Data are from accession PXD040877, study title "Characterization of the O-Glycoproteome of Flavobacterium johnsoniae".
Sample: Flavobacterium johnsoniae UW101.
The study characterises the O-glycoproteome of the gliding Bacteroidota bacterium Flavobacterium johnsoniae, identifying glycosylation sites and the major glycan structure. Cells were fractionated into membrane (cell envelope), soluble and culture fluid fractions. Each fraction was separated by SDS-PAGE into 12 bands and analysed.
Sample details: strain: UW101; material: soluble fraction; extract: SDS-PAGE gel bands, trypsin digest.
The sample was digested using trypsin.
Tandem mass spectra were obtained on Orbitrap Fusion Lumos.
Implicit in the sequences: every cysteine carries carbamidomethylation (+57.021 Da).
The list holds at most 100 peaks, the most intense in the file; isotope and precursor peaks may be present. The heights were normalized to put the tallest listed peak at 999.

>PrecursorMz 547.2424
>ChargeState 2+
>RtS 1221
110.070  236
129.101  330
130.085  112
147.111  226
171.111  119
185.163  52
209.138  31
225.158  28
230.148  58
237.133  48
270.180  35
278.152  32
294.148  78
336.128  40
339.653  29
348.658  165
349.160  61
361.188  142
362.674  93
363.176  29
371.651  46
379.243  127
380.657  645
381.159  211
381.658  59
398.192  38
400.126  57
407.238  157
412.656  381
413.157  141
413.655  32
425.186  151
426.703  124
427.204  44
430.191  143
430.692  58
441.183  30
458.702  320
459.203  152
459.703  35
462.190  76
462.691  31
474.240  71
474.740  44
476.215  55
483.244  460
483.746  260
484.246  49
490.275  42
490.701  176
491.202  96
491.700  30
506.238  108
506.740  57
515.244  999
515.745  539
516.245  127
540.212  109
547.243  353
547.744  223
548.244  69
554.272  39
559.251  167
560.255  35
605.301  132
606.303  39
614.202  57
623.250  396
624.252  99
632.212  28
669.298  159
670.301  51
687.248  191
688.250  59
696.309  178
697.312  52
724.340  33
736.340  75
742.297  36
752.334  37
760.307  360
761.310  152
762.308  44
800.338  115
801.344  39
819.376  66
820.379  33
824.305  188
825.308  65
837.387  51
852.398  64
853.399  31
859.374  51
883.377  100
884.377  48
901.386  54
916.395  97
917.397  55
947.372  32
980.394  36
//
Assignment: LGVHM[Oxidation]DMM[Oxidation]K - fair, 70% or LGVHM[Oxidation]DM[Oxidation]MK - speculative, 30%
Positional isomers that this scan does not fully resolve.
From protein: 4-hydroxyphenylpyruvate dioxygenase (Fjoh_0729, A5FM06) | Species: Flavobacterium johnsoniae | Neutral mass: 1092.470 Da
Ion assignments, taking the likeliest candidate:
- H immonium, 110.070
- y1-H2O, 129.101
- y1-NH3, 130.085
- y1, 147.111
- b2, 171.111
- y2-CH4SO, 230.148
- b3, 270.180
- y2, 294.148
- y3-CH4SO, 361.188
- a4, 379.243
- y6-CH4SO++, 380.657
- y6-CH4SO++ 13C, 381.159
- y6-CH4SO++ 13C2, 381.658
- int. HM[Oxidation]D, 400.126
- b4, 407.238
- y6++, 412.656
- y6++ 13C, 413.157
- y6++ 13C2, 413.655
- y3, 425.186
- y7-CH4SO++, 430.191
- y7-CH4SO++ 13C, 430.692
- y8-CH4SO++, 458.702
- y8-CH4SO++ 13C, 459.203
- y8-CH4SO++ 13C2, 459.703
- y7++, 462.190
- y7++ 13C, 462.691
- y4-CH4SO, 476.215
- b5-CH4SO, 490.275
- y8++, 490.701
- y8++ 13C, 491.202
- y8++ 13C2, 491.700
- prec-CH4SO++, 515.244
- prec-CH4SO++ 13C, 515.745
- prec-CH4SO++ 13C2, 516.245
- y4, 540.212
- prec++, 547.243
- prec++ 13C, 547.744
- prec++ 13C2, 548.244
- b5, 554.272
- b6-CH4SO, 605.301
- b6-CH4SO 13C, 606.303
- y5-CH4SO, 623.250
- y5-CH4SO 13C, 624.252
- b6, 669.298
- b6 13C, 670.301
- y5, 687.248
- y5 13C, 688.250
- b7-CH4SO, 736.340
- y6-CH4SO, 760.307
- y6-CH4SO 13C, 761.310
- y6-CH4SO 13C2, 762.308
- b7, 800.338
- b7 13C, 801.344
- y6, 824.305
- y6 13C, 825.308
- y7-CH4SO, 859.374
- b8-CH4SO, 883.377
- b8-CH4SO 13C, 884.377
- y8-CH4SO, 916.395
- y8-CH4SO 13C, 917.397
- b8, 947.372
- y8, 980.394